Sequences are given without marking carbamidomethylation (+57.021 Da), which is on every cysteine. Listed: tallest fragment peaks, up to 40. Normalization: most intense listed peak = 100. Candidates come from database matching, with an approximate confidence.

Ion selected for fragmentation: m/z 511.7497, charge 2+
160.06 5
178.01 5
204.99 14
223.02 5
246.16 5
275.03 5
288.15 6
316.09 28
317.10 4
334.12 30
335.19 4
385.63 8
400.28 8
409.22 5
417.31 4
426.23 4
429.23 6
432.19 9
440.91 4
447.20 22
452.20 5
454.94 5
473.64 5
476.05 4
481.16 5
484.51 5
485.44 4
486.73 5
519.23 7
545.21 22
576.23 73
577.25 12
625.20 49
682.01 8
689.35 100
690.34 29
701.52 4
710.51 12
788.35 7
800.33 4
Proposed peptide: MDSIGSSGLR 0.99
Elemental formula: C40H71N13O16S
Calculated mass: 1021.4862 Da
Precursor error: -1.4 ppm
Intensity explained: 59%
Backbone bonds with an ion: 5 of 9
Species: Homo sapiens
Neutral mass: 1021.485 Da
Interpreted peaks:
288.15	y2
316.09	b3-H2O
334.12	b3
429.23	b4-H2O
432.19	y4
447.20	b4
519.23	y5
576.23	y6
577.25	y6 M+1
689.35	y7
690.34	y7 M+1

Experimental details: The specimen is from Homo sapiens. Experimental condition: strain: endometrial stromal cells from menstrual blood; material: conditioned medium (secretome); treatment: untreated (young control); medium: serum-free DMEM/F12, 16 h conditioning. Proteins were proteolysed with trypsin. The instrument used was LTQ Orbitrap Velos. The fragment scans are low resolution (about ±0.5 m/z).